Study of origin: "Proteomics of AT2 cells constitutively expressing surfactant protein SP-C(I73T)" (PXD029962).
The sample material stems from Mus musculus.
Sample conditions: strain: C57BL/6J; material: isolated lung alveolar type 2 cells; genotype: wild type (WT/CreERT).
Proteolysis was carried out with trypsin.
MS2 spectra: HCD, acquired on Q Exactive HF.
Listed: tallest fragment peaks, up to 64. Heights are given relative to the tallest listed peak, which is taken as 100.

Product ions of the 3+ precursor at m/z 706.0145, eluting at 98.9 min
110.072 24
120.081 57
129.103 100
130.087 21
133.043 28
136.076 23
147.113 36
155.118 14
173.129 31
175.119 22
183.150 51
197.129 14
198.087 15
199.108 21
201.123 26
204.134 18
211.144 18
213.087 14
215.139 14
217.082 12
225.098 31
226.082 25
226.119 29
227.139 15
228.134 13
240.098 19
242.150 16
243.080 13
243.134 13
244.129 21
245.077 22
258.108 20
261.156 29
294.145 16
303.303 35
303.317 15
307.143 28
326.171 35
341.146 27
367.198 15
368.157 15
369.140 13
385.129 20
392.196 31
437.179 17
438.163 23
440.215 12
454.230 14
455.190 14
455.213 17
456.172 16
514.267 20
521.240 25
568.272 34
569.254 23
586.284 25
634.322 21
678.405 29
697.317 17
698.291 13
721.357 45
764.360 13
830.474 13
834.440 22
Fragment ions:
| m/z | ion |
|---|---|
| 129.103 | y1-H2O |
| 130.087 | y1-NH3 |
| 147.113 | y1 |
| 240.098 | b2-H2O |
| 244.129 | y2-NH3 |
| 258.108 | b2 |
| 261.156 | y2 |
| 326.171 | int. PID |
| 368.157 | b3-H2O |
| 369.140 | b3-NH3 |
| 392.196 | y3 |
| 455.190 | b4-H2O |
| 455.213 | int. PIDE |
| 456.172 | b4-NH3 |
| 521.240 | y4 |
| 568.272 | b5-H2O |
| 569.254 | b5-NH3 |
| 586.284 | b5 |
| 634.322 | y5 |
| 697.317 | int. PIDENQ |
| 721.357 | y6 |
| 834.440 | y7 |
Sequence: QEQSLPIDENQLSLEMNK, probability 99%
Mods: none | Elemental formula: C88H146N24O34S | Mass error: +3.0 ppm | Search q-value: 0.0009 | Measured neutral mass: 2115.022 Da | Residues whose order the peaks leave open: Q1-E2, Q3-L5, P6-Q11